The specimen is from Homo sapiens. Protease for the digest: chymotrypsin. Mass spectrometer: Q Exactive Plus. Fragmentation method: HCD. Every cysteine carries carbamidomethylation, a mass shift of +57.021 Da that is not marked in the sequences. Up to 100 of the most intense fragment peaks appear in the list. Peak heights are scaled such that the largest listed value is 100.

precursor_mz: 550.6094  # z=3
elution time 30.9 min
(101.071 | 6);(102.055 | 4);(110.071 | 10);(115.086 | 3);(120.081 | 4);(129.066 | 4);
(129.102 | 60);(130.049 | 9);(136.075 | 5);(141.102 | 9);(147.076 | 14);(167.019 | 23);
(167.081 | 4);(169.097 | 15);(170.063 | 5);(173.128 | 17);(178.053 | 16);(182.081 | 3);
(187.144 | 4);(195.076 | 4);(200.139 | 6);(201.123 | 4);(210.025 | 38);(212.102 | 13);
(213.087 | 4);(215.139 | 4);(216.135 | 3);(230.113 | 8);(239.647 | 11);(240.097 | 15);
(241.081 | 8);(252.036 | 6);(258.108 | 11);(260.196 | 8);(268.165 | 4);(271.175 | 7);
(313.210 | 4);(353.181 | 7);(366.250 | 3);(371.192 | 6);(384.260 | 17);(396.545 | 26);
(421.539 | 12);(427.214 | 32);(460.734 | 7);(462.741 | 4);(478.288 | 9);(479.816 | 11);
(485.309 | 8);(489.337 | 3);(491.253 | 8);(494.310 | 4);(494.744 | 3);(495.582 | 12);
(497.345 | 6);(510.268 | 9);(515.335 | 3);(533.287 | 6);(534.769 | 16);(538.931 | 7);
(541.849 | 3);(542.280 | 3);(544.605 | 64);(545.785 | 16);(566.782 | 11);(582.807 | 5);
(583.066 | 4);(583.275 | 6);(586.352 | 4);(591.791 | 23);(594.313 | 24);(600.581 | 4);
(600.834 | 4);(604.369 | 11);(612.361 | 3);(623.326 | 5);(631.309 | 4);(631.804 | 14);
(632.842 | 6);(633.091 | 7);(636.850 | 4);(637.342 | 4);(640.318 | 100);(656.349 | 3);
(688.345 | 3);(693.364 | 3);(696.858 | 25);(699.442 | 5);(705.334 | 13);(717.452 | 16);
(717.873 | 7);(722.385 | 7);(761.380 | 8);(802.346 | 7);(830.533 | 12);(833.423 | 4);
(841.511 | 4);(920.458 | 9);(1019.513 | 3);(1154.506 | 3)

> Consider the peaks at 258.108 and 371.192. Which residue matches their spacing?
Subtraction gives 113.084, which matches the residue mass of leucine or isoleucine (L/I) (113.084).

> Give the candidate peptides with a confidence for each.
QELPNSGPPHDRRF [0.99]

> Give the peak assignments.
a(1) 101.071; imm E 102.055; imm H 110.071; imm F 120.081; a(2) 230.113; y(3)^2+ 239.647; b(2)-H2O 240.097; b(2)-NH3 241.081; b(2) 258.108; b(3)-H2O 353.181; b(3) 371.192; y(11)^3+ 427.214; y(7)^2+ 462.741; y(3) 478.288; y(8)^2+ 491.253; y(9)^2+ 534.769; precursor-H2O^3+ 544.605; y(10)-NH3^2+ 583.275; y(10)^2+ 591.791; y(11)-H2O^2+ 631.309; y(11)-NH3^2+ 631.804; y(11)^2+ 640.318; y(12)-NH3^2+ 688.345; y(12)^2+ 696.858; y(13)^2+ 761.380